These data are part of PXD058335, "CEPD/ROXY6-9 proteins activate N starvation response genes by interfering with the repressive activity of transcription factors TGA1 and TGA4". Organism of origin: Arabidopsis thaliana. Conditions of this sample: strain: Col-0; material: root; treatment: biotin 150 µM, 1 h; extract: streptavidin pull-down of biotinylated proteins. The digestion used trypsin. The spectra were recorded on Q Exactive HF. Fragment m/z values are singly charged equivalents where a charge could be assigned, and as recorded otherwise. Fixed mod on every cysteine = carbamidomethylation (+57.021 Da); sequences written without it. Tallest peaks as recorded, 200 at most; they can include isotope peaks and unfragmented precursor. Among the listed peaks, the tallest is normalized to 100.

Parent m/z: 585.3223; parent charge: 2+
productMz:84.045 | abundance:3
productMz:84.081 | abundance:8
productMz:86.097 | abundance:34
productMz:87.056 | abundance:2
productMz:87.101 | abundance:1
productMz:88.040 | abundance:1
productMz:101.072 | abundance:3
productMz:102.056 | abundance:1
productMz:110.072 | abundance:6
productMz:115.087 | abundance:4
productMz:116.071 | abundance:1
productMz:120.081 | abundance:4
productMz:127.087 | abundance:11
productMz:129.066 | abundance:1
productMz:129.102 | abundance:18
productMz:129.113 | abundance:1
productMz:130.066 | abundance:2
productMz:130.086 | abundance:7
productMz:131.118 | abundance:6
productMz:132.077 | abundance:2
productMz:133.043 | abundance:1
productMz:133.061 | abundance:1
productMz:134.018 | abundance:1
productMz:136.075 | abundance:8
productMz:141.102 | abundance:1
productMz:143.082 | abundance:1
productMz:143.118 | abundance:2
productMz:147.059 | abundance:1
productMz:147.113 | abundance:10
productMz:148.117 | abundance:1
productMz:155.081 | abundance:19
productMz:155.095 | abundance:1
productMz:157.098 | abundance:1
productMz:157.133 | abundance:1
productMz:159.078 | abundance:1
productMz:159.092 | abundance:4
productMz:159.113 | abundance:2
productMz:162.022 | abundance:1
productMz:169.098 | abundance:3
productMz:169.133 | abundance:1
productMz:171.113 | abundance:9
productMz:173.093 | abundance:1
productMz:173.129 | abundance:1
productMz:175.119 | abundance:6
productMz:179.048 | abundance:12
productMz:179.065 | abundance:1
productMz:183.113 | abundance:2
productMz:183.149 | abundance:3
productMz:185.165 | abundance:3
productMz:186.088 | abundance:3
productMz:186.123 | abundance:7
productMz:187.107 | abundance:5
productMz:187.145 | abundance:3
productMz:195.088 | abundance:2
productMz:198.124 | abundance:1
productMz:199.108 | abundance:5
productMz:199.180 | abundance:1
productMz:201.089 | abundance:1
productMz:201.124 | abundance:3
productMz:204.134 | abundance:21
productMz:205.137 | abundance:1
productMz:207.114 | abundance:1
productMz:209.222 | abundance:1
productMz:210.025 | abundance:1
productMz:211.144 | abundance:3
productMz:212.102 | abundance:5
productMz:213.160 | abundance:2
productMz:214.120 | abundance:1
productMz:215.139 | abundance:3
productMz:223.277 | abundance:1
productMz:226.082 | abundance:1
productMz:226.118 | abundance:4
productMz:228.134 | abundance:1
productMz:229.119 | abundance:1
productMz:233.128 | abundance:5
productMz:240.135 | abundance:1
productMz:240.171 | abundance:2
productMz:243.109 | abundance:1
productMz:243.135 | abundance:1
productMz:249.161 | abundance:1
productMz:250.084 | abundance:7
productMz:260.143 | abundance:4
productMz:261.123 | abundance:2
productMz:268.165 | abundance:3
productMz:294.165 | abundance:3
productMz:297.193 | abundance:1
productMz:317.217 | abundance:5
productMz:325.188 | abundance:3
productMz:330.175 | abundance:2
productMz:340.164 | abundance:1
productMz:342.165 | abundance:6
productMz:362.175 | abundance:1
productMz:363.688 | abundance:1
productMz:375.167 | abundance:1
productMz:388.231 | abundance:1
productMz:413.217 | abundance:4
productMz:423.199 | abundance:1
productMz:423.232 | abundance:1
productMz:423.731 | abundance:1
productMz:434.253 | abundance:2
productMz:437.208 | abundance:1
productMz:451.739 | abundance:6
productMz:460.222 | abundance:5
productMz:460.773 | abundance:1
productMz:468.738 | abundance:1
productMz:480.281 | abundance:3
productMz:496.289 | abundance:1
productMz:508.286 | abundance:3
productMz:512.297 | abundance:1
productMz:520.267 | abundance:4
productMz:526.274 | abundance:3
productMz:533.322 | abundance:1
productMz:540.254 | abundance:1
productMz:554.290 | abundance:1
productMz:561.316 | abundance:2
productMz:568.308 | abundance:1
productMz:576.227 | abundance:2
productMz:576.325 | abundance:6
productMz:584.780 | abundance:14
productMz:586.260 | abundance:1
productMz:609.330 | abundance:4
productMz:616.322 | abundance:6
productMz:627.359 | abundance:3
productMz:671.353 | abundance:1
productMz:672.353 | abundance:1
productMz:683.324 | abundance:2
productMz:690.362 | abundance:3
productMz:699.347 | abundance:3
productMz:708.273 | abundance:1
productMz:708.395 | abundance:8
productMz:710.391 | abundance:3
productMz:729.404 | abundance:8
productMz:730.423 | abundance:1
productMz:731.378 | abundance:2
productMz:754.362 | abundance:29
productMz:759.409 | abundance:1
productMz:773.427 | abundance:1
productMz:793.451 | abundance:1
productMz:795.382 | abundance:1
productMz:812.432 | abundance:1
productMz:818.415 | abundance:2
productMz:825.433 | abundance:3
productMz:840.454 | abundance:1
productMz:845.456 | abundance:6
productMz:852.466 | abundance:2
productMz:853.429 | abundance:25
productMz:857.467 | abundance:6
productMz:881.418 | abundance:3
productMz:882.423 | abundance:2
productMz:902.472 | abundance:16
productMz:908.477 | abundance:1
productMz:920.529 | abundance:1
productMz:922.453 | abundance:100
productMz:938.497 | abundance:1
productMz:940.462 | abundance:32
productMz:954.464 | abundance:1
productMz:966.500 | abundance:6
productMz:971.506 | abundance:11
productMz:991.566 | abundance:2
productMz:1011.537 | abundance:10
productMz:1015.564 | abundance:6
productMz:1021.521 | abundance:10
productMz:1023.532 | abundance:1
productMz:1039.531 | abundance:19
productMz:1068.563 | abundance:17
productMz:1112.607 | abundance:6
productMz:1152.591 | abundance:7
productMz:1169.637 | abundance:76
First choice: GPLGHVEYLGK
Estimated confidence: 0.90
Calculated monoisotopic mass: 1168.6241 Da; Intensity explained: 42%; Bonds covered: 10 of 10; Order taken from the database: none
Fragment assignments:
84.045 E-H2O immonium
84.081 K-NH3 immonium
86.097 L/I immonium
87.101 L/I immonium isotope
102.056 E immonium
110.072 H immonium
127.087 a2
129.102 y1-H2O
130.086 y1-NH3
136.075 Y immonium
147.113 y1
148.117 y1 isotope
155.081 b2
186.123 y2-H2O
187.107 y2-NH3
204.134 y2
205.137 y2 isotope
240.171 a3
268.165 b3
297.193 a4
317.217 y3
325.188 b4
423.199 internal GHVE
423.232 y7^2+
423.731 y7^2+ isotope
451.739 y8^2+
480.281 y4
508.286 y9^2+
533.322 a6
561.316 b6
576.325 p-H2O^2+
609.330 y5
672.353 b7-H2O
690.362 b7
708.395 y6
845.456 y7
853.429 b8
902.472 y8
966.500 b9
1015.564 y9
1023.532 b10
1112.607 y10
1169.637 p